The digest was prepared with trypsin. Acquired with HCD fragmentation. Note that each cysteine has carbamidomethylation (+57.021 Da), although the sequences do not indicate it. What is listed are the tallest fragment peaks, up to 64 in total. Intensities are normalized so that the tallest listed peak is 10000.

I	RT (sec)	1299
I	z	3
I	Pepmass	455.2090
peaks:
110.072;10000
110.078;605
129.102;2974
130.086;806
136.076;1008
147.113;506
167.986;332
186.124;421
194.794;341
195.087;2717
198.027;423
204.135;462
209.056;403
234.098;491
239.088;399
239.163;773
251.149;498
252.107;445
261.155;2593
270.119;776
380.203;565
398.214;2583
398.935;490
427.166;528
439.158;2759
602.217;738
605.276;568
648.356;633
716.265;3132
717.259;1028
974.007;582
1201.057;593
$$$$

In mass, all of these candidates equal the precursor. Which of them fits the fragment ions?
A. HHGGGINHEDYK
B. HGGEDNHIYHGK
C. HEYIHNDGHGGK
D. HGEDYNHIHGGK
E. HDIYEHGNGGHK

The peptide is HGEDYNHIHGGK (D). How many b and y ions does each candidate match? 2 for A, 4 for B, 4 for C, 10 for D and 2 for E.

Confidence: very high
Fragment assignments: 110.072 [imm(H)]; 716.265 [b6]; 129.102 [y1-18]; 439.158 [b4]; 195.087 [b2]; 261.155 [y3]; 398.214 [y4]; 136.076 [imm(Y)]; 130.086 [y1-17]; 602.217 [b5]; 648.356 [y6]; 380.203 [y4-18]; 427.166 [b7^2]; 147.113 [y1]; 251.149 [internal HI]; 204.135 [y2]; 252.107 [internal NH]; 186.124 [y2-18]